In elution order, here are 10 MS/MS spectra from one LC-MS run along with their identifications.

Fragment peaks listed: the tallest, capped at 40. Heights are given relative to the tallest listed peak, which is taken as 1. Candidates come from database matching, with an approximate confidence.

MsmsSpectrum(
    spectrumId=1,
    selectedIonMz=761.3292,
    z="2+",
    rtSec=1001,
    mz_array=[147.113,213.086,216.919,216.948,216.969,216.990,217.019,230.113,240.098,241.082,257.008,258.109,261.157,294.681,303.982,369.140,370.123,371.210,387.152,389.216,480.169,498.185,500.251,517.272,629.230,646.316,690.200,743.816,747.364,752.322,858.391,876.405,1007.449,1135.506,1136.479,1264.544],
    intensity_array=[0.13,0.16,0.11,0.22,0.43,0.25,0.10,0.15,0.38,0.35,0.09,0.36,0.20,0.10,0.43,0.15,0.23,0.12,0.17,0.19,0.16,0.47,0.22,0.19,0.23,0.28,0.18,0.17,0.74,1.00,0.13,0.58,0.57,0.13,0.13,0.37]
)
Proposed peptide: QEEQMETEQQNK, 0.99
Precursor mass error: +1.7 ppm
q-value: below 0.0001
Source protein: PC4 and SFRS1-interacting protein (PSIP1, Q8MJG1)
Assignments: 147.113 y1, 230.113 a2, 240.098 b2-18, 241.082 b2-17, 258.109 b2, 261.157 y2, 369.140 b3-18, 370.123 b3-17, 387.152 b3, 389.216 y3, 498.185 b4-17, 500.251 y4-17, 517.272 y4, 629.230 b5-17, 646.316 y5, 747.364 y6, 752.322 p-18(2+), 858.391 y7-18, 876.405 y7, 1007.449 y8, 1135.506 y9, 1264.544 y10

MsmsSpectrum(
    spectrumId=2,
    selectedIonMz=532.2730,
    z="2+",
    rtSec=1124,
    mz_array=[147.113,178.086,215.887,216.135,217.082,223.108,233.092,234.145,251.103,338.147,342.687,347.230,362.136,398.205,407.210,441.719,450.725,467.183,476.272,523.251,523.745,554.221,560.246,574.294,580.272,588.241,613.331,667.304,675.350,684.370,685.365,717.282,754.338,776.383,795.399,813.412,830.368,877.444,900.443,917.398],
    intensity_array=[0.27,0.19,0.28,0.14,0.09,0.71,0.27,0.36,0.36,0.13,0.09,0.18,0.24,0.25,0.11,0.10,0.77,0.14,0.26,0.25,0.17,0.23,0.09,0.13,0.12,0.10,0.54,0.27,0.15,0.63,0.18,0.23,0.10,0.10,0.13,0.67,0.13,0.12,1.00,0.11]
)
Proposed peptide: VSTTTGDGVAR, 0.90
Precursor mass error: +0.8 ppm
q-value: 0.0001
Source protein: DENN domain containing 1A (DENND1A, A0AAA9TEE5)
Assignments: 574.294 y6, 675.350 y7, 776.383 y8, 877.444 y9

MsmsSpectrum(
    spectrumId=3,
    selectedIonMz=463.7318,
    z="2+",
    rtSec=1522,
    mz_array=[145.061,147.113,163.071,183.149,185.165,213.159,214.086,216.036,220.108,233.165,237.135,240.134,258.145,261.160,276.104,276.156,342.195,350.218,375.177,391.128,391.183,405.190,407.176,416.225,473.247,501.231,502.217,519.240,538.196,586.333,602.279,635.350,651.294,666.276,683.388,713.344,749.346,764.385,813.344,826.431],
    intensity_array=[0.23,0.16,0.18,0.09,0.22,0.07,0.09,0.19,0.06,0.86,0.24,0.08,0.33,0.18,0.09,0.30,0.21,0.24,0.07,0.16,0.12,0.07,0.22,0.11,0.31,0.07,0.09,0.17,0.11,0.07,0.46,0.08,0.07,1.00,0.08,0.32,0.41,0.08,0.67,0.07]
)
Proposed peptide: VHIVEGEGS, 0.90
Precursor mass error: -1.6 ppm
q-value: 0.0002
Source protein: Zinc finger and SCAN domain containing 21 (ZSCAN21, A0AAA9SRE2)
Assignments: 145.061 y2-18, 163.071 y2, 237.135 b2, 350.218 b3, 405.190 y8-18(2+), 635.350 b6, 764.385 b7
Further peaks fit a co-eluting peptide: LFM(+15.99)QDEK, 2+, precursor 463.72. Ions: 147.113 y1, 261.160 b2, 276.156 y2, 391.183 y3, 519.240 y4, 666.276 y5, 813.344 y6

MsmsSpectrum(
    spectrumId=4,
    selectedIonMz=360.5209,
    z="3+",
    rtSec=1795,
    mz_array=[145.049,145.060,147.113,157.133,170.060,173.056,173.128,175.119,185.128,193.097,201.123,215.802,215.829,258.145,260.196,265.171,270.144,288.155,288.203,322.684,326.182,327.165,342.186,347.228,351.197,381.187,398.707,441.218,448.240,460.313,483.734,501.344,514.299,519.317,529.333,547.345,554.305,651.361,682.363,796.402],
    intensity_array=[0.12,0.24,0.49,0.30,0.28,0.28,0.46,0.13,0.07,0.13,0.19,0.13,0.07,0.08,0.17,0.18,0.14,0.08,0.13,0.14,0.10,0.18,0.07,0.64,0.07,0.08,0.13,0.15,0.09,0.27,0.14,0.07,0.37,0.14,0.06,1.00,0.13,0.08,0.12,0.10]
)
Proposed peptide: IDAEHPELR, 0.90
Precursor mass error: +0.1 ppm
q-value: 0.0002
Source protein: Secernin-1 (SCRN1, P83939)
Assignments: 175.119 y1, 201.123 a2, 288.203 y2, 326.182 y5(2+), 483.734 y8(2+), 514.299 y4, 651.361 y5
Further peaks fit a co-eluting peptide: ALVNQLHER, 3+, precursor 360.54. Ions: 185.128 b2, 441.218 y3, 554.305 y4, 682.363 y5, 796.402 y6

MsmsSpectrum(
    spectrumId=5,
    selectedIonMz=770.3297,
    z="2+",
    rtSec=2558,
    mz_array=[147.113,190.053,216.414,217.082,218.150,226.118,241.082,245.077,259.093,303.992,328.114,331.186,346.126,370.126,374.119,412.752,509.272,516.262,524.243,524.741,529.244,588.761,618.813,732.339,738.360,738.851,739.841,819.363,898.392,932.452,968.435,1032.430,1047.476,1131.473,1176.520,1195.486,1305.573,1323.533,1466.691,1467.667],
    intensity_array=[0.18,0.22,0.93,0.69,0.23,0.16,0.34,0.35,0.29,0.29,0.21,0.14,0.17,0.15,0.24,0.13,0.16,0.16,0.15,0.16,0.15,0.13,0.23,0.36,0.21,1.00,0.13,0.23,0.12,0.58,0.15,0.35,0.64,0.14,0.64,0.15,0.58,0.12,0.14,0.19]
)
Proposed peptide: LRMDSESLDEEES, 0.99
Precursor mass error: +2.7 ppm
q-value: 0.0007
Assignments: 217.082 y2-18, 346.126 y3-18, 374.119 internal DEE, 516.262 b4, 524.243 b9(2+), 524.741 b9(2+)+i, 588.761 b10(2+), 732.339 b6, 819.363 b7, 932.452 b8, 1047.476 b9, 1176.520 b10, 1305.573 b11

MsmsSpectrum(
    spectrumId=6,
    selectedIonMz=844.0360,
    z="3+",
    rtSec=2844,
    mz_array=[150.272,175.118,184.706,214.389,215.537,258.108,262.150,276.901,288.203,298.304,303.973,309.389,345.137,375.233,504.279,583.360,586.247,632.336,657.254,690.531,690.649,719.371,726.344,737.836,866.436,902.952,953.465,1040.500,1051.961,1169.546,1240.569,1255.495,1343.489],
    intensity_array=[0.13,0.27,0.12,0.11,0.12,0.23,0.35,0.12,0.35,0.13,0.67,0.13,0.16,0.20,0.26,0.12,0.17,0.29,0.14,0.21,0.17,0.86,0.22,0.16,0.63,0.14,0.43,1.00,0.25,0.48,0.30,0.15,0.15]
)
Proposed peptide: AADSQNSGEGNTGTAESSFSQEISR, 0.99
Precursor mass error: +0.4 ppm
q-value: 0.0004
Source protein: Nucleoprotein TPR (TPR, A0AAA9T4R9)
Assignments: 175.118 y1, 258.108 b3, 262.150 y2, 345.137 b4, 375.233 y3, 504.279 y4, 632.336 y5, 657.254 b7-17, 719.371 y6, 866.436 y7, 953.465 y8, 1040.500 y9, 1169.546 y10, 1240.569 y11

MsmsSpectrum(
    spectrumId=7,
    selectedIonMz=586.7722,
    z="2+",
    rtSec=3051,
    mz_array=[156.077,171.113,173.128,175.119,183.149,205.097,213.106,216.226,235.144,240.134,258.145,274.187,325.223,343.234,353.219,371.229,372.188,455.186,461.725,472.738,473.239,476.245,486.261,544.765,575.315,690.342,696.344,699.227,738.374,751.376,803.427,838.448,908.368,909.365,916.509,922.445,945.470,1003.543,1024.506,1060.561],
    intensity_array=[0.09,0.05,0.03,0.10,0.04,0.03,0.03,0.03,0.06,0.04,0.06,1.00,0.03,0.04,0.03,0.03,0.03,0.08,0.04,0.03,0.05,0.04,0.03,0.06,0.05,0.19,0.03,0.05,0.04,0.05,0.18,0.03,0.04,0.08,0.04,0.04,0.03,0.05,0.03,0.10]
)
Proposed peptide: YSPENFPYR, 0.90
Precursor mass error: +0.0 ppm
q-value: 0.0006
Source protein: Tubulin-specific chaperone cofactor E-like protein (TBCEL, F1MCE2)
Assignments: 175.119 y1, 461.725 y7(2+), 696.344 y5, 922.445 y7
Further peaks fit a co-eluting peptide: IGSLIDVNQSK, 2+, precursor 587.33. Ions: 171.113 b2, 258.145 b3, 371.229 b4, 476.245 y4, 575.315 y5, 690.342 y6, 803.427 y7, 916.509 y8, 1003.543 y9, 1060.561 y10

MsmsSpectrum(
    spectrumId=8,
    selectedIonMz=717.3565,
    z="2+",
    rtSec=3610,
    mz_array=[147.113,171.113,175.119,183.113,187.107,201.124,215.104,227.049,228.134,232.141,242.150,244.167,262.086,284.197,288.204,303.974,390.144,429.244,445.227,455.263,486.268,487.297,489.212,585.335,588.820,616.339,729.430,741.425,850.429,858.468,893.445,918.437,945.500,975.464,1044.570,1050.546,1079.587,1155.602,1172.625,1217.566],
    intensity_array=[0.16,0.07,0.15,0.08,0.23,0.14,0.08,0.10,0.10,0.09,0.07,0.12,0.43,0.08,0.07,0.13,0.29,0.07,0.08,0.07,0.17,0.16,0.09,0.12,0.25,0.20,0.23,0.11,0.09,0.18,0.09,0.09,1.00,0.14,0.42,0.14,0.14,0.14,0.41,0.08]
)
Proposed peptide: TC(+57.02)QVSELEAQLR, 0.99
Precursor mass error: +0.3 ppm
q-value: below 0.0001
Source protein: Golgin A4 (GOLGA4, A0A3Q1N365)
Assignments: 175.119 y1, 187.107 internal VS, 228.134 internal QV, 242.150 internal QL, 262.086 b2, 288.204 y2, 390.144 b3, 487.297 y4, 489.212 b4, 616.339 y5, 729.430 y6, 858.468 y7, 945.500 y8, 1044.570 y9, 1155.602 y10-17, 1172.625 y10

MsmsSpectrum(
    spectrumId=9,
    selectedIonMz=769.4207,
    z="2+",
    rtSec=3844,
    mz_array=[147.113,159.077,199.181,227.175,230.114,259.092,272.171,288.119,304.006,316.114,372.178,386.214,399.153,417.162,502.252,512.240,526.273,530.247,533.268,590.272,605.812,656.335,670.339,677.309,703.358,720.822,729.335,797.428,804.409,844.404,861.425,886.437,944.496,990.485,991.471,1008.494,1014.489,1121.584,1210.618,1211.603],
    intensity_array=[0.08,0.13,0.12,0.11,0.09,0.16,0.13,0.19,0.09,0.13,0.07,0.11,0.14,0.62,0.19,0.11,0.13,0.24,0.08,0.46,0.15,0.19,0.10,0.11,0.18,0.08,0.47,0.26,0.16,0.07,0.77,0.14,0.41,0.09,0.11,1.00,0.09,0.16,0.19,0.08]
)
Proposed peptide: IITPVC(+57.02)SSTGIVYK, 0.90
Precursor mass error: +3.0 ppm
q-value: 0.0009
Source protein: NFX1-type zinc finger-containing protein 1 (ZNFX1, E1BN24)
Assignments: 147.113 y1, 199.181 a2, 227.175 b2, 605.812 y11(2+), 656.335 y12(2+), 1014.489 y9, 1210.618 y11

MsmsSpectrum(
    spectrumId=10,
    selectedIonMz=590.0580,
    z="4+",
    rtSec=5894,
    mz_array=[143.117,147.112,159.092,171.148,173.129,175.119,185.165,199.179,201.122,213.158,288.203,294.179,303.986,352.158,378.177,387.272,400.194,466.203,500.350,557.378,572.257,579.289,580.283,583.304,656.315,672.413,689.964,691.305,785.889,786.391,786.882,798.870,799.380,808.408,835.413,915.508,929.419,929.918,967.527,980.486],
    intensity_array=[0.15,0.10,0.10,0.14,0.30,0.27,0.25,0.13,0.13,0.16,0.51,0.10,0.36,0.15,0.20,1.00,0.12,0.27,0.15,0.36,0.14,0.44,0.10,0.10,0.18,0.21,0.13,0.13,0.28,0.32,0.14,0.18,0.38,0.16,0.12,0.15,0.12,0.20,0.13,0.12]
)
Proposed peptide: DVHNIYGLYVHMATADGLVLR, 0.99
Precursor mass error: +1.3 ppm
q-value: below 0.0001
Source protein: Neutral alpha-glucosidase AB (GANAB, F1N6Y1)
Assignments: 175.119 y1, 185.165 internal LV-28, 213.158 internal LV, 288.203 y2, 352.158 b3, 387.272 y3, 400.194 b7(2+), 466.203 b4, 500.350 y4, 557.378 y5, 579.289 b5, 583.304 y11-18(2+), 656.315 b11(2+), 672.413 y6, 798.870 b14-18(2+), 799.380 b7, 915.508 y9, 929.419 b17(2+), 929.918 b17(2+)+i

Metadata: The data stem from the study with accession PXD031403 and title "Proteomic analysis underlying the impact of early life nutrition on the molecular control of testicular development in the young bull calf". The sample material stems from Bos taurus. Sample conditions: material: testes parenchyma. Enzyme used for proteolysis: trypsin. Instrument = Q Exactive; fragmentation = HCD.